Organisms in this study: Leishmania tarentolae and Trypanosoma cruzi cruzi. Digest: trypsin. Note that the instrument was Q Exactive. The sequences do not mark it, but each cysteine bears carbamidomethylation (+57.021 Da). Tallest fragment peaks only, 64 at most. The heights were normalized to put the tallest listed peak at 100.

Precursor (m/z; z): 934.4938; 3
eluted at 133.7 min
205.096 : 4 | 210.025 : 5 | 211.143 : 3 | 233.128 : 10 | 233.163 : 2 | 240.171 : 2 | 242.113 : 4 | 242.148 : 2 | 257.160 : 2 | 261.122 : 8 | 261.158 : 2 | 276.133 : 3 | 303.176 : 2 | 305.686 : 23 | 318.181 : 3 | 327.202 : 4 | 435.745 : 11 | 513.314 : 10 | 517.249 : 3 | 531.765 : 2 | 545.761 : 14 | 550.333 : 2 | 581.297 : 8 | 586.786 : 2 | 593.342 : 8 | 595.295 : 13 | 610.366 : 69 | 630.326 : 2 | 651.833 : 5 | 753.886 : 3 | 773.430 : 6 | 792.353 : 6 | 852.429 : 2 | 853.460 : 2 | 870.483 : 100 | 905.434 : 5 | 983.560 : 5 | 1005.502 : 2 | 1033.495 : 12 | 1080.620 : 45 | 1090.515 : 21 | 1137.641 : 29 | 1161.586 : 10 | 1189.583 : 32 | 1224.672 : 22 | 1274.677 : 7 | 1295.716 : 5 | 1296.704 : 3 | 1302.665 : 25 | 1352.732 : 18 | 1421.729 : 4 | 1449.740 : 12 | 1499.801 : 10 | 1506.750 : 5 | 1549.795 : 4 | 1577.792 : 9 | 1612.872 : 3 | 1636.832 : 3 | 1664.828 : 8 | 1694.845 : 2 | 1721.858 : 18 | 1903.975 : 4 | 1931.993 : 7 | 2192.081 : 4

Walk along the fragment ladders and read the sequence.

The precursor m/z of 934.4938 at charge 3+ translates to a neutral mass of 2800.460 Da.

y fragments, read from the C-terminus, starting with one water and one proton (19.018):
y2 303.176: +284.158 = possibly Q + R (order not shown)
y4 513.314: +210.138 = possibly L/I + P (order not shown)
y5 610.366: +97.052 = P
y6 773.430: +163.064 = Y
y7 870.483: +97.053 = P
y8 983.560: +113.077 = L/I
y9 1080.620: +97.060 = P
y10 1137.641: +57.021 = G
y11 1224.672: +87.031 = S
y12 1295.716: +71.044 = A
y13 1352.732: +57.016 = G
y14 1499.801: +147.069 = F
y15 1612.872: +113.071 = L/I
Last y ion to MH+: 1188.59 = a gap (residues unknown)

With a proton (1.007) as the starting point, the b ladder from the N-terminus reads:
b(n) 792.353: +791.346 = a gap (residues unknown)
b(n) 905.434: +113.081 = L/I
b(n) 1033.495: +128.061 = Q
b(n) 1090.515: +57.020 = G
b(n) 1189.583: +99.068 = V
b(n) 1302.665: +113.082 = L/I
b(n) 1449.740: +147.075 = F
b(n) 1506.750: +57.010 = G
b(n) 1577.792: +71.042 = A
b(n) 1664.828: +87.036 = S
b(n) 1721.858: +57.030 = G
b(n) 1931.993: +210.135 = possibly L/I + P (order not shown)

These steps get as far as [791.346 Da]LQGVLFGASGPLPYP[210.138 Da][284.158 Da], leaving the gaps open. Mass does not tell L from I, so L stands for either.

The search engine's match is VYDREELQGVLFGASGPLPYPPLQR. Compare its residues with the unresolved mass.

VYDREE accounts for the 791.346 gap (calc. 791.345).
PL accounts for the 210.138 gap (calc. 210.137).
QR accounts for the 284.158 gap (calc. 284.160).
The peptide's calculated mass is 2800.455 Da.

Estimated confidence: 99%
Peak identities: y2 = 303.176, y4 = 513.314, y4++ = 257.160, y5 = 610.366, y5++ = 305.686, y6 = 773.430, y7 = 870.483, y7++ = 435.745, y8 = 983.560, y9 = 1080.620, y10 = 1137.641, y11 = 1224.672, y12 = 1295.716, y13 = 1352.732, y14 = 1499.801, y15 = 1612.872, b6 = 792.353, b7 = 905.434, b8 = 1033.495, b8++ = 517.249, b9 = 1090.515, b9++ = 545.761, b10 = 1189.583, b10++ = 595.295, b11 = 1302.665, b11++ = 651.833, b12 = 1449.740, b13 = 1506.750, b13++ = 753.886, b14 = 1577.792, b15 = 1664.828, b16 = 1721.858, b18 = 1931.993, b20 = 2192.081, y5-NH3 = 593.342, y7-NH3 = 853.460, b10-NH3++ = 586.786, b16-H2O++ = 852.429, a8 = 1005.502, a10 = 1161.586, a11 = 1274.677, a14 = 1549.795, a15 = 1636.832, FG internal = 205.096, PL internal = 211.143, PY-CO internal = 233.128, LF-CO internal = 233.163, SGP internal = 242.113, LQ internal = 242.148, PY internal = 261.122, LF internal = 261.158, FGA internal = 276.133, LFG internal = 318.181